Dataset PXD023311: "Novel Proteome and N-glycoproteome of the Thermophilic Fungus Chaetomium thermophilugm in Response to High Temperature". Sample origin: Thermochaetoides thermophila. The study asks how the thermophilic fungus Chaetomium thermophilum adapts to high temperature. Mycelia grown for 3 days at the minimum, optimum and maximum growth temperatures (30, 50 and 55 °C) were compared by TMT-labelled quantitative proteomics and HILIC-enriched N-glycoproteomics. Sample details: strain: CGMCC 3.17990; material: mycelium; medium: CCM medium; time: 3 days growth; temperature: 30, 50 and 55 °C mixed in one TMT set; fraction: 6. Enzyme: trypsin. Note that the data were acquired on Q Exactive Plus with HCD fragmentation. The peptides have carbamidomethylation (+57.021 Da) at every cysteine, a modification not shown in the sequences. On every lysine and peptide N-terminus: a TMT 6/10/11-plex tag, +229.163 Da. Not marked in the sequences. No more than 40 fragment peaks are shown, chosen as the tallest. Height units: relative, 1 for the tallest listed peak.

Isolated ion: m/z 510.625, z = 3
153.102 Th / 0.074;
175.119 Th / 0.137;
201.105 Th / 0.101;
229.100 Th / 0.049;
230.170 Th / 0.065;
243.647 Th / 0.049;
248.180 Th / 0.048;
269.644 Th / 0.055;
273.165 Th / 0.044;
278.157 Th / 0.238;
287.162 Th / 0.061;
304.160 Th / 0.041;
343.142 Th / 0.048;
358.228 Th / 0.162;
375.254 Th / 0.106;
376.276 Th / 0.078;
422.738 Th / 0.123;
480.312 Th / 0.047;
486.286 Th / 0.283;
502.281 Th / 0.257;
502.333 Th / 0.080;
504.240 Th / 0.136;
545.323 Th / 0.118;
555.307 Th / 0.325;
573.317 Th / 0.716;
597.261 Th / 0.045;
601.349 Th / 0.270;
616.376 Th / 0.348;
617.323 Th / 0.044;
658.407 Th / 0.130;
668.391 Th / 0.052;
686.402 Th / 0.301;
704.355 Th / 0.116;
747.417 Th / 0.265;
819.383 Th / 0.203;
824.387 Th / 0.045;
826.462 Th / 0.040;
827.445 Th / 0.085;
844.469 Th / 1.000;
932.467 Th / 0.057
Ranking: {"QQSLPMNTIIR": "99%"}
Calculated monoisotopic mass: 1528.8598 Da
Cleavages seen: 8 of 10
Taxon: Chaetomium thermophilum
Neutral mass: 1528.853 Da
Assigned peaks:
- 175.119: y(1)
- 201.105: int. PM-28
- 229.100: int. PM
- 230.170: cleaved tag
- 343.142: int. PMN
- 358.228: b(1)
- 422.738: y(7)^2
- 486.286: b(2)
- 502.333: y(4)
- 545.323: a(3)
- 555.307: b(3)-18
- 573.317: b(3)
- 616.376: y(5)
- 658.407: a(4)
- 668.391: b(4)-18
- 686.402: b(4)
- 747.417: y(6)
- 826.462: y(7)-18
- 827.445: y(7)-17
- 844.469: y(7)